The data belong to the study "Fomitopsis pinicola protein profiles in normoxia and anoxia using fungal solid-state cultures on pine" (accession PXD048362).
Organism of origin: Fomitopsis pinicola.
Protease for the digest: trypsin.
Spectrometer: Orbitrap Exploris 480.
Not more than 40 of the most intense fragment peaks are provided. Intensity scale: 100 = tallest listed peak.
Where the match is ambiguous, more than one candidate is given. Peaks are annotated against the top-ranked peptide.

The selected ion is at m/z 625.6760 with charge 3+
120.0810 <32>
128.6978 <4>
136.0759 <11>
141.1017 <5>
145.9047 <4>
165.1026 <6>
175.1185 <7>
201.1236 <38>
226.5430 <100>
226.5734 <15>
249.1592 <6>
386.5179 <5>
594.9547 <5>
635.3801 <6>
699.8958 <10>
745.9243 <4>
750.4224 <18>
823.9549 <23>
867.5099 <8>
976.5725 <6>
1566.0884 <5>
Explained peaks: 175.12 [y1 +R], 867.51 [y8], 635.38 [y11^2 +VFR], 699.90 [y12^2 +E], 750.42 [y13^2 +T], 823.95 [y14^2 +F], 201.12 [a2], 120.08 [imm. F]
Candidates, best first:
1. DIFTEVFRPVPTNLAR: 0.90
Chemical formula: C86H135N23O24; Calculated mass: 1874.0050 Da; Mass error: +0.6 ppm; Cleavages seen: 6 of 15; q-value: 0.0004; Protein match: Phospholipase (FOMPIDRAFT_1053909, S8DX76); Observed mass: 1874.006 Da; Order not shown by the fragments: D1-I2, V6-R8, P9-A15